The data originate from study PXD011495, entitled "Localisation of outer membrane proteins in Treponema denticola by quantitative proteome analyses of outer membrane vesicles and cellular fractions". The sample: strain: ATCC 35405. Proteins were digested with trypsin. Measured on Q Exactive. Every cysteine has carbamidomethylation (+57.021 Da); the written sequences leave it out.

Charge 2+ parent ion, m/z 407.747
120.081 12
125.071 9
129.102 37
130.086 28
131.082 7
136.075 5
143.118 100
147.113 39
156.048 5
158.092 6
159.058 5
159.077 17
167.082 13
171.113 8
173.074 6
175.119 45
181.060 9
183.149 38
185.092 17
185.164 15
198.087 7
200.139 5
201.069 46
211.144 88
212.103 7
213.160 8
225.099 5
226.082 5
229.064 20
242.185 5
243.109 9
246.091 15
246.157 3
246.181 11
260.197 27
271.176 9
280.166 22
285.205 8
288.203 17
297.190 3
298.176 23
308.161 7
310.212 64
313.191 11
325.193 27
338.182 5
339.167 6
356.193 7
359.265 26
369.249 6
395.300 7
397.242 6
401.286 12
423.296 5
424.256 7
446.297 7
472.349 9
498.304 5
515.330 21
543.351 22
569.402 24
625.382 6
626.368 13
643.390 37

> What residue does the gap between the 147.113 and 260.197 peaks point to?
Spacing 113.084 -> leucine or isoleucine (L/I), residue mass 113.084.

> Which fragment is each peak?
129.102 is y1-H2O, 130.086 is y1-NH3, 147.113 is y1, 229.064 is b2-NH3, 242.185 is y2-H2O, 246.091 is b2, 260.197 is y2, 285.205 is y5²⁺, 359.265 is y3, 472.349 is y4, 569.402 is y5

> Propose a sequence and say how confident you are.
MNPLVIK
Confidence: 99%

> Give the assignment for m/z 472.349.
Peak m/z 472.349 -> y4: the last 4 residues (LVIK), charge 1+.

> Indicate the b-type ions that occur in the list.
b2.

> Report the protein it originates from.
Phosphohexose mutase family protein (TDE_1998, Q73L67), residues 64 to 70.

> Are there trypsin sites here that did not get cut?
No missed cleavages.